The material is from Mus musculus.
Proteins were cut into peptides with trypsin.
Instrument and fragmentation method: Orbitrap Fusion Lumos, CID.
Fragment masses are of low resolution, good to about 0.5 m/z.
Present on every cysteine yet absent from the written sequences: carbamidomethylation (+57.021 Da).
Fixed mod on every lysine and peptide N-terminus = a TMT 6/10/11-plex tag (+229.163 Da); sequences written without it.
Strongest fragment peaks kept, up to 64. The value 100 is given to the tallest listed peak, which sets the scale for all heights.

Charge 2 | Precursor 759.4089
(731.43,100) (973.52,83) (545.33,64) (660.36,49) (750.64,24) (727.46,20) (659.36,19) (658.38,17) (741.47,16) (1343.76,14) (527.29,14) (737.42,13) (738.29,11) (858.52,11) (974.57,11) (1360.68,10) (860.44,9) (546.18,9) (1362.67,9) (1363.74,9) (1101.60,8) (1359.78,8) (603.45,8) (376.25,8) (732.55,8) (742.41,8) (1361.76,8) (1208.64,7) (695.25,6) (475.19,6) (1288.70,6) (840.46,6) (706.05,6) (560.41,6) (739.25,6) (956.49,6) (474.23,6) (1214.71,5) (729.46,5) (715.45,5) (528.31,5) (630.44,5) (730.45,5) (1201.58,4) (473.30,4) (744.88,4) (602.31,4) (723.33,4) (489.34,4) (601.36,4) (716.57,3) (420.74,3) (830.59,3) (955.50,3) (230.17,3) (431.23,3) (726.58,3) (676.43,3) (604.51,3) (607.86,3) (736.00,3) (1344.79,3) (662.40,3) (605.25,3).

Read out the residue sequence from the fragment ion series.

Given a precursor m/z of 759.4089 and a charge of 2+, the neutral mass equals 1516.803 Da.

y ladder, starting at 19.018 for water plus a proton, read from the C-terminus:
y? 660.36: +641.34 = an unassigned stretch
y? 860.44: +200.08 = tentatively A + E, or L/I + S, or T + V, order unknown
y? 973.52: +113.08 = L/I
y? 1201.58: +228.06 = tentatively D + L/I, or E + V, or M + P, or N + N, order unknown
Step from the last y ion to MH+: 316.23 = S with the terminal +229.16

b series, read from the N-terminus, starting from a proton (1.007):
b2 431.23: +430.22 = tentatively N + S, after taking off the terminal +229.16, order unknown
b4 658.38: +227.15 = tentatively A + R, or L/I + N, or Q + V, order unknown
b6 858.52: +200.14 = tentatively A + E, or L/I + S, or T + V, order unknown
b8 1101.60: +243.08 = tentatively D + Q, or E + N, or G + W, or R + S, order unknown
b9 1214.71: +113.11 = L/I
b10 1343.76: +129.05 = E
Gap from the last b ion to MH+ - H2O: 156.04 = R

Joining the ladders at b 431.23 and y 1201.58: 113.99 = N
Joining the ladders at b 431.23 and y 973.52: 114.07 = N

Partial sequence: SNNL[200.14 Da][243.08 Da]LER. Any L could be I.

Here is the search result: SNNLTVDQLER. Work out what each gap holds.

200.14 = TV (calculated 200.116)
243.08 = DQ (calculated 243.086)
Calculated mass 1516.805 Da; observed 1516.803 Da.

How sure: confident
Marked peaks:
* 660.36 = y5
* 860.44 = y7
* 973.52 = y8
* 1201.58 = y10
* 601.36 = y10++
* 431.23 = b2
* 658.38 = b4
* 858.52 = b6
* 1101.60 = b8
* 1214.71 = b9
* 1343.76 = b10
* 741.47 = b5-H2O
* 840.46 = b6-H2O
* 630.44 = a4
* 731.43 = a5
* 830.59 = a6
* 527.29 = b3-H2O or y4-H2O
* 545.33 = y4 or b3
* 750.64 = precursor-H2O++
* 974.57 = y8 iso1
* 1344.79 = b10 iso1